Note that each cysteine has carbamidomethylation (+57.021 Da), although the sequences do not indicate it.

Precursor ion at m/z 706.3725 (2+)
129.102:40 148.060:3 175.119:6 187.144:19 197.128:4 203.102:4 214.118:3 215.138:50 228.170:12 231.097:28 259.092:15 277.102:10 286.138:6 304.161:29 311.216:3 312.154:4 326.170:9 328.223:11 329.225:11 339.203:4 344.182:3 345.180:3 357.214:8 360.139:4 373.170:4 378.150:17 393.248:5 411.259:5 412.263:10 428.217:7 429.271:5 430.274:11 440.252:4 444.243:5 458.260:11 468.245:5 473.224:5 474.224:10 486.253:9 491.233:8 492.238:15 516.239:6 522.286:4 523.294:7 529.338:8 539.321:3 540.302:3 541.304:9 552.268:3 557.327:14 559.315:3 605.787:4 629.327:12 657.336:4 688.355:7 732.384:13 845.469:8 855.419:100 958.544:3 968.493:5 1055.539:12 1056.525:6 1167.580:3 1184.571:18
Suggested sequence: VKESIPELPDER
Confidence: 98%
Elemental formula: C61H102N16O22
Monoisotopic mass: 1410.7355 Da
Mass error: -3.5 ppm
Matched intensity: 39%
Bonds covered: 8 of 11
Source protein: Aspartyl/glutamyl-tRNA(Asn/Gln) amidotransferase subunit B (gatB, A0ABM5LTF7)
Position in protein: 289-300
Protein's organism: Bacillus atrophaeus
What each peak is: y1+ 175.119, y2+ 304.161, y4+ 516.239, y5+ 629.327, y7+ 855.419, y7++ 428.217, y8+ 968.493, y9+ 1055.539, y10+ 1184.571, b2+ 228.170, b3+ 357.214, b4+ 444.243, b5+ 557.327, b3-H2O+ 339.203, b5-H2O+ 539.321, b5-NH3+ 540.302, LPD internal 326.170, KESI internal 458.260, PELPD internal 552.268

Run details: Sample: Bacillus atrophaeus ATCC 9372. Sample conditions: strain: ATCC 9372; material: spores; extract: SDS-PAGE single band, trypsin digest. The digesting enzyme was trypsin. The mass spectrometer was Q Exactive HF.